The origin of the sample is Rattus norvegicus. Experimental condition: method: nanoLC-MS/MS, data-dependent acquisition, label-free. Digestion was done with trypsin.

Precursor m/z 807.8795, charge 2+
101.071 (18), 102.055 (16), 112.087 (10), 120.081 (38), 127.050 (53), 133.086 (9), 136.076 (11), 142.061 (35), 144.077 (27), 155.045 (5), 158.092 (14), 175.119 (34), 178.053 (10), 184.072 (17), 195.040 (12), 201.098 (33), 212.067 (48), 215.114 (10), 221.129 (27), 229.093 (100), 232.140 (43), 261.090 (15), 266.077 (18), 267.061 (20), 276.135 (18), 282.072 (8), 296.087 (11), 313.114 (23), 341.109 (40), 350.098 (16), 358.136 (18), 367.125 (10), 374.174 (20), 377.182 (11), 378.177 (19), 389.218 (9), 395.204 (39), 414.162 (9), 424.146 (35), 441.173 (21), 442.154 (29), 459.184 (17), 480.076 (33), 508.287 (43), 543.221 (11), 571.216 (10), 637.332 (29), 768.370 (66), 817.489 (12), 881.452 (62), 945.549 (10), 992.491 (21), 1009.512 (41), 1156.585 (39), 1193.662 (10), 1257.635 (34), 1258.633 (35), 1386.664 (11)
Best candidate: [Carbamidomethyl]-NGETFQLMELYGR
Conf.: weak
Precursor neutral mass: 1613.744 Da
What each peak is: Imm-Q (101.071), Imm-E (102.055), Imm-R-NH3 (112.087), Imm-F (120.081), Imm-Y (136.076), a1 (144.077), y1-NH3 (158.092), y1 (175.119), a2 (201.098), b2-NH3 (212.067), y2-NH3 (215.114), b2 (229.093), y2 (232.140), int(ME) (261.090), int(FQ) (276.135), b3-NH3 (341.109), b3 (358.136), int(LME) (374.174), int(TFQ) (377.182), y3-NH3 (378.177), int(FQL) (389.218), y3 (395.204), b4-H2O (441.173), b4-NH3 (442.154), b4 (459.184), y4 (508.287), y5 (637.332), y6 (768.370), y7 (881.452), y8-NH3 (992.491), y8 (1009.512), y9 (1156.585), y10 (1257.635), y10 iso1 (1258.633), y11 (1386.664)